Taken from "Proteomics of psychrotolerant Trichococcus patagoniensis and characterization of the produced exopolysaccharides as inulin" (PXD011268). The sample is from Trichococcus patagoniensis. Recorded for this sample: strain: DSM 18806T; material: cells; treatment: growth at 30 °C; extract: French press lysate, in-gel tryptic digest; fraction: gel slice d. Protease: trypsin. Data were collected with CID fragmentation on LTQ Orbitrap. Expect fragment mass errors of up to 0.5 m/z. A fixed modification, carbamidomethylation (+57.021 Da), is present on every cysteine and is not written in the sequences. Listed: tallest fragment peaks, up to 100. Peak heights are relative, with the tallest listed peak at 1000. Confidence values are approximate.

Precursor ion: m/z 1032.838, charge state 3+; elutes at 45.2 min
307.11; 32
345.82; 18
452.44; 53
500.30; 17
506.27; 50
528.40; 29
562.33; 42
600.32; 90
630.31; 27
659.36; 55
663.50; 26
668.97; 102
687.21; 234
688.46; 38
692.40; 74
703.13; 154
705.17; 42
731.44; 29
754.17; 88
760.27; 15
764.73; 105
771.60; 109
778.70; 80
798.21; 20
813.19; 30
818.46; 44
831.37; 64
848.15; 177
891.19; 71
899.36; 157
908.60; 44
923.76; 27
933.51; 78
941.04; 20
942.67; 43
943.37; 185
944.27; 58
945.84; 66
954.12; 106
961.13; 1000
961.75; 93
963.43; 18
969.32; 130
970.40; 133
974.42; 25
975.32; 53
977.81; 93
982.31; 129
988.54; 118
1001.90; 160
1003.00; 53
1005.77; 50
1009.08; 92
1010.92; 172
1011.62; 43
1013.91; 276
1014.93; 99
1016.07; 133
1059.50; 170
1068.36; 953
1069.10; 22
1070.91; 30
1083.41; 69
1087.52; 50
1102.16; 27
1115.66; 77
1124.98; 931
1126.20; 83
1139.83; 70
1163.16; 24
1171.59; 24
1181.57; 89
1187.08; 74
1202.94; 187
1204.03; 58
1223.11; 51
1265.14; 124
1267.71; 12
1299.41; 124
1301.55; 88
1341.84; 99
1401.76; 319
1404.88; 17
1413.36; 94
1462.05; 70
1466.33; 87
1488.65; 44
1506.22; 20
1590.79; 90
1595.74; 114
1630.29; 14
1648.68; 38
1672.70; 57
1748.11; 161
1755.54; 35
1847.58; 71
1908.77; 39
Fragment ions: y7 705.17, y14(2+) 703.13, y15(2+) +T 754.17, y17(2+) +YQ 899.36, y20(2+) +PLQ 1068.36, y21(2+) +L 1124.98, y23(2+) +GV 1202.94, y25(2+) +MM[+15.9949] 1341.84, b8 848.15, b9 +L 961.13, b11 +PL 1171.59, b12 +Q 1299.41, b14 +YQ 1590.79, b21(2+) 1139.83, y7-H2O 687.21, y19-H2O(2+) 1010.92, y20-H2O(2+) 1059.50, b9-H2O 943.37, b27-H2O(2+) 1401.76
Hits:
* SNLVMM[+15.9949]GVLPLQYQTGQDAESLGLDGSEK (prob. 60%)
* SNLVM[+15.9949]MGVLPLQYQTGQDAESLGLDGSEK (prob. 30%)
Protein match: Aconitate hydratase (C8U37_101223, A0A2T5IRD3)
Location: 813-841
Measured neutral mass: 3095.492 Da